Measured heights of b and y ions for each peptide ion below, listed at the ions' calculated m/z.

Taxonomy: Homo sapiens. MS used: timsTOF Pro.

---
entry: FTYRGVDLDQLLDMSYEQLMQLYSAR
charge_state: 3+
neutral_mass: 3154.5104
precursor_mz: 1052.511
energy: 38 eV
mass: [246.16,333.19,496.25,534.26,555.29,568.29,598.29,609.34,619.81,654.83,711.37,724.38,737.39,768.89,810.38,834.41,839.40,867.89,868.43,877.92,952.49,959.46,980.98,981.52,1023.98,1045.01,1067.52,1088.01,1109.58,1144.55,1195.57,1210.07,1238.62,1266.11,1274.10,1308.66,1330.64,1372.67,1401.68,1412.17,1421.74,1491.21]
y: [5000,5386,8848,3318,4280,3269,3220,4280,2886,3076,6299,2595,10000,5723,4038,8462,8027,1971,6104,2886,3845,3799,3364,1346,3174,2500,2356,5962,4807,2739,3701,4905,481,3606,2693,2500,4807,4087,481,1010,2837,2693]
annotation: ["y(2)","y(3)","y(4)","b(9)++","y(9)++","b(4)","b(10)++","y(5)","y(10)++","b(11)++","b(12)++","b(6)","y(6)","b(13)++","y(13)++","b(14)++","b(7)","y(14)++","y(7)","b(15)++","b(8)","b(16)++","y(16)++","y(8)","b(17)++","y(17)++","b(9)","b(18)++","y(9)","b(19)++","b(10)","b(20)++","y(10)","y(21)++","b(21)++","b(11)","b(22)++","y(23)++","y(11)","b(23)++","b(12)","b(25)++"]

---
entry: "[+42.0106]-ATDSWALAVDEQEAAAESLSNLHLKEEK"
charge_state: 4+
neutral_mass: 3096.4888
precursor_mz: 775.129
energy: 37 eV
mass: [330.13,405.20,417.16,505.79,533.29,603.24,605.84,646.38,674.28,713.88,749.40,783.44,784.92,787.36,820.44,858.40,884.96,948.99,957.47,1010.56,1013.51,1071.02,1072.49,1097.59,1120.56,1156.07,1210.68,1212.62,1248.13]
y: [8774,5586,4680,6704,3723,3191,4043,5693,10000,4946,3777,2712,6118,3352,3669,2659,4468,6436,4468,4309,4841,2979,3618,1702,4788,4255,5054,6011,2820]
annotation: ["b(3)","y(3)","b(4)","y(8)++","y(4)","b(5)","y(10)++","y(5)","b(6)","y(12)++","y(13)++","y(6)","y(14)++","b(7)","y(15)++","b(8)","y(16)++","y(17)++","b(9)","y(8)","y(18)++","y(19)++","b(10)","y(9)","y(20)++","y(21)++","y(10)","y(22)++","y(23)++"]

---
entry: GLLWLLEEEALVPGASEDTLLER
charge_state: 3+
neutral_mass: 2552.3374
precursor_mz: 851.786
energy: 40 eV
mass: [284.20,417.25,470.28,530.33,583.36,594.30,631.38,643.83,696.44,746.40,825.49,875.45,954.53,962.48,1033.52,1042.54,1090.54,1154.61,1187.59,1267.69,1286.66]
y: [6855,7485,3647,3333,5093,10000,2578,6040,4026,2957,2766,4905,3899,5659,2578,3459,2957,5029,7231,4214,2515]
annotation: ["b(3)","y(3)","b(4)","y(4)","b(5)","y(11)++","y(5)","y(12)++","b(6)","y(6)","b(7)","y(7)","b(8)","y(8)","y(9)","y(19)++","y(10)","b(10)","y(11)","b(11)","y(12)"]